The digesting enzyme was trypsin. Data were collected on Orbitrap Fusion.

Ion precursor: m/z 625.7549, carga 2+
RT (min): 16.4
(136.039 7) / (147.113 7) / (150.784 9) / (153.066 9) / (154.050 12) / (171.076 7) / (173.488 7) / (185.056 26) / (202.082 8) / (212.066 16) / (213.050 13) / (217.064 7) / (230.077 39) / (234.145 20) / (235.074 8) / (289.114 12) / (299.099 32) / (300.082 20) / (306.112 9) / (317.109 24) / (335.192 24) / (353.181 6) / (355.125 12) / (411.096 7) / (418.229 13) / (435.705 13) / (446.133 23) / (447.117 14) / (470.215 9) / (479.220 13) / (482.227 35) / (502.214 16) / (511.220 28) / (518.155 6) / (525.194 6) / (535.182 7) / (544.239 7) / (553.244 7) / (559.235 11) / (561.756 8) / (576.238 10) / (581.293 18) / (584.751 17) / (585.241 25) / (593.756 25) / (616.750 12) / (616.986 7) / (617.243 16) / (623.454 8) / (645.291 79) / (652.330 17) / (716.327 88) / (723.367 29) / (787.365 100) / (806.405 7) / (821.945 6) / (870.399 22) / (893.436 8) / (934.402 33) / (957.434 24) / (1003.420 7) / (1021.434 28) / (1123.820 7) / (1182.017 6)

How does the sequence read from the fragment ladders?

The neutral mass calculated from the precursor m/z 625.7549 and charge 2+ is 1249.495 Da.

The y series goes from the C-terminus, and its starting value is water plus a proton (19.018):
y1 147.113: +128.095 = K
y2 234.145: +87.032 = S
y3 335.192: +101.047 = T
y4 482.227: +147.035 = M(+15.99)
y5 645.291: +163.064 = Y
y6 716.327: +71.036 = A
y7 787.365: +71.038 = A
y8 934.402: +147.037 = M(+15.99)
y9 1021.434: +87.032 = S
Taking the last y ion from MH+ leaves 229.07 = tentatively D + N, order unknown

b series (read from the N-terminus; start 1.007, a proton):
b2 230.077: +229.070 = tentatively D + N, order unknown
b3 317.109: +87.032 = S
b5 535.182: +218.073 = tentatively A + M(+15.99), or M + S, order unknown

Putting the steps together: <229.070>SM[+15.9949]AAYM[+15.9949]TSK. This is not a full sequence.

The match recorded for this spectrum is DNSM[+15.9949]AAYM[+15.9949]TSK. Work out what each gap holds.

DN accounts for the 229.070 gap (calc. 229.070).
Peptide mass: 1249.495 Da (calculated).

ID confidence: 99%
Matched peaks: y1 = 147.113; a2 = 202.082; b2-H2O = 212.066; b2-NH3 = 213.050; int(SM[+15.9949]-H2O) = 217.064; b2 = 230.077; y2 = 234.145; int(SM[+15.9949]) = 235.074; a3 = 289.114; b3-H2O = 299.099; b3-NH3 = 300.082; int(SM[+15.9949]A) = 306.112; b3 = 317.109; y3 = 335.192; y4-CH4SO = 418.229; b4-H2O = 446.133; b4-NH3 = 447.117; y9-CH4SO++ = 479.220; y4 = 482.227; y9-H2O++ = 502.214; y9++ = 511.220; b5-NH3 = 518.155; b5 = 535.182; y10-H2O++ = 559.235; y5-CH4SO = 581.293; precursor-CH4SO++ = 593.756; precursor-H2O++ = 616.750; precursor-NH3++ = 617.243; y5 = 645.291; y6-CH4SO = 652.330; y6 = 716.327; y7-CH4SO = 723.367; y7 = 787.365; y8-CH4SO = 870.399; y8 = 934.402; y9-CH4SO = 957.434; y9-H2O = 1003.420; y9 = 1021.434